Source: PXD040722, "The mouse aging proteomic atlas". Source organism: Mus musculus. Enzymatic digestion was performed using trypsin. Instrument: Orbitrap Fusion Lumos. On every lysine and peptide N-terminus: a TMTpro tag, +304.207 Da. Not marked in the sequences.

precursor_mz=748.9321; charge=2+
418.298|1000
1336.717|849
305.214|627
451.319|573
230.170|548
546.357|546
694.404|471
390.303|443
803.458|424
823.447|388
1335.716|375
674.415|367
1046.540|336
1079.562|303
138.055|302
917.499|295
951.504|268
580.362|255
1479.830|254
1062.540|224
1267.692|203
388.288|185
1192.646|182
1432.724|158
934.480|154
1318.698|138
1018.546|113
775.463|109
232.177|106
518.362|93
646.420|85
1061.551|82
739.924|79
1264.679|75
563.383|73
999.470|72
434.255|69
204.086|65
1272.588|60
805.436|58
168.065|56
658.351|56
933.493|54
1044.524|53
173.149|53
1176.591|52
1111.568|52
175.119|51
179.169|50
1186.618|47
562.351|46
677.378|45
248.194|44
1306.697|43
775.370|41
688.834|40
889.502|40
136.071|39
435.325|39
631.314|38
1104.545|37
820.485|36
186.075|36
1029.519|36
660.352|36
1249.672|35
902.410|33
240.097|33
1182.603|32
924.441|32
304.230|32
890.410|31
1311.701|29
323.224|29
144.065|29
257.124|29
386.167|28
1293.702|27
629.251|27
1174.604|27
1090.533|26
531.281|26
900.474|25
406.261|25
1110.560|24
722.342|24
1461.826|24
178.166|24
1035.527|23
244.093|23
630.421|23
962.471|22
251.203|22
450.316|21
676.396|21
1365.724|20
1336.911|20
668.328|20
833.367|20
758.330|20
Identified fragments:
* 451.319 = y1
* 580.362 = y2
* 694.404 = y3
* 823.447 = y4
* 951.504 = y5
* 1079.562 = y6
* 418.298 = b1
* 546.357 = b2
* 674.415 = b3
* 803.458 = b4
* 917.499 = b5
* 1046.540 = b6
* 562.351 = y2-H2O
* 676.396 = y3-H2O
* 677.378 = y3-NH3
* 805.436 = y4-H2O
* 933.493 = y5-H2O
* 934.480 = y5-NH3
* 1061.551 = y6-H2O
* 1062.540 = y6-NH3
* 531.281 = y6-H2O²⁺
* 900.474 = b5-NH3
* 1029.519 = b6-NH3
* 390.303 = a1
* 518.362 = a2
* 646.420 = a3
* 775.463 = a4
* 889.502 = a5
* 1018.546 = a6
* 739.924 = precursor-H2O²⁺
* 244.093 = int EN
* 257.124 = int QQ
* 386.167 = int QQE
* 305.214 = cleaved tag
Peptide call: LQQENEK [99%]
Cleavages seen: 6 of 6 | Source protein: Leucine zipper transcription factor-like protein 1 (Lztfl1, Q9JHQ5) | Protein positions: 157-163 | Observed mass: 1495.850 Da